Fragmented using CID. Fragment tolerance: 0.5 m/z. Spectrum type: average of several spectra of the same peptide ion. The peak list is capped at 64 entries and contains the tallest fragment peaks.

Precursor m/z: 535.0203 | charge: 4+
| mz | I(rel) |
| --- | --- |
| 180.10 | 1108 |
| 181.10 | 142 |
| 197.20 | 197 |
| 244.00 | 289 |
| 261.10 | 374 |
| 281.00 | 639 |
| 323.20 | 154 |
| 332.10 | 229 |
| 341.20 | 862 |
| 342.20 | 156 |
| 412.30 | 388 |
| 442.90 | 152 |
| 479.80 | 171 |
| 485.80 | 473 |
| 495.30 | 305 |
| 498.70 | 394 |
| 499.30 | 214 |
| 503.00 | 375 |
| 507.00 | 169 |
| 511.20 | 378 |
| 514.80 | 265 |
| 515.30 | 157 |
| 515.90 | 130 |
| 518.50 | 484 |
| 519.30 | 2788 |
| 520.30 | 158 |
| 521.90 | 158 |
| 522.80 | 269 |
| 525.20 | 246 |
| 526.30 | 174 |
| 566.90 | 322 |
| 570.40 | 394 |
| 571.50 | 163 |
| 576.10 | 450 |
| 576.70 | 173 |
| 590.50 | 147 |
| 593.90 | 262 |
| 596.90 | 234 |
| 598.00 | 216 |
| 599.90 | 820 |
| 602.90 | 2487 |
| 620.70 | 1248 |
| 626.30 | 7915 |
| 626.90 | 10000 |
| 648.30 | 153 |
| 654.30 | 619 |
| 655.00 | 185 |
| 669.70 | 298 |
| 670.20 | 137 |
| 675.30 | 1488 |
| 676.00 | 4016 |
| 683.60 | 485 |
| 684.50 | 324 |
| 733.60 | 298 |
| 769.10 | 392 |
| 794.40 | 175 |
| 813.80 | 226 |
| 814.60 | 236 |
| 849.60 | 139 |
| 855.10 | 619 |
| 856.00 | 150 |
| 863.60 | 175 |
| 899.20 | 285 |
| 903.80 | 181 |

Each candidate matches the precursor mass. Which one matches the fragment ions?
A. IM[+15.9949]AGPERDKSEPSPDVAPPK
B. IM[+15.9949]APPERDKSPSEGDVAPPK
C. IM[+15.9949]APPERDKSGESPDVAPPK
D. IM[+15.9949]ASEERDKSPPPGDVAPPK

Candidate B: IM[+15.9949]APPERDKSPSEGDVAPPK. Match counts for b and y ions: 19 for A, 25 for B, 23 for C and 18 for D.

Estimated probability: 99%
Peaks accounted for:
261.10	b2
332.10	b3
341.20	y3
412.30	y4
498.70	y10++
599.90	b17+++
602.90	y17+++
620.70	y18-NH3+++ or y18-H2O+++
626.30	y6
675.30	y19+++
813.80	b15++